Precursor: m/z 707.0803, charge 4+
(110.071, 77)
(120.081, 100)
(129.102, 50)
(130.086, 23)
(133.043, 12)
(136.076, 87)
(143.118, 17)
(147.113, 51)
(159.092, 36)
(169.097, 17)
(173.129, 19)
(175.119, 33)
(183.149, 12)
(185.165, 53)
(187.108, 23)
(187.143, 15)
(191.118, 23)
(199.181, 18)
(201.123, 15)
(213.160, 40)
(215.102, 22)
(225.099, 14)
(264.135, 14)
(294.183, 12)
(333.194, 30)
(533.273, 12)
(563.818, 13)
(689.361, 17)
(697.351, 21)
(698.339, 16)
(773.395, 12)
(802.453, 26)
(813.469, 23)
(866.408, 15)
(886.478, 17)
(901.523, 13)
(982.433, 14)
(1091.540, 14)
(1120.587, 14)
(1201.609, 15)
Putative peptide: VDTVN[Deamidated]HMADELINSGHSDAATIAEWK [30%] or VDTVNHMADELIN[Deamidated]SGHSDAATIAEWK [20%]
Peaks accounted for, assuming the first:
* 110.071 = immonium H
* 129.102 = y(1)-H2O+
* 130.086 = y(1)-NH3+
* 147.113 = y(1)+
* 159.092 = immonium W
* 187.108 = a(2)+
* 215.102 = b(2)+
* 333.194 = y(2)+
* 533.273 = y(4)+
* 1091.540 = y(10)+

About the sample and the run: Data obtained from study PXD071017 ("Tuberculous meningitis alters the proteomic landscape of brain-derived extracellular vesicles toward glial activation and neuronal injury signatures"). In terms of species, the sample is from Oryctolagus cuniculus. Brain-derived extracellular vesicles were isolated from young rabbits with tuberculous meningitis (Mycobacterium tuberculosis infection) and from age-matched uninfected controls. Label-free proteomics compared the EV protein content between infected and uninfected animals, with 5 animals per group. Sample conditions: material: brain-derived extracellular vesicles. Cleavage enzyme: trypsin. Instrument for these spectra: Orbitrap Exploris 240.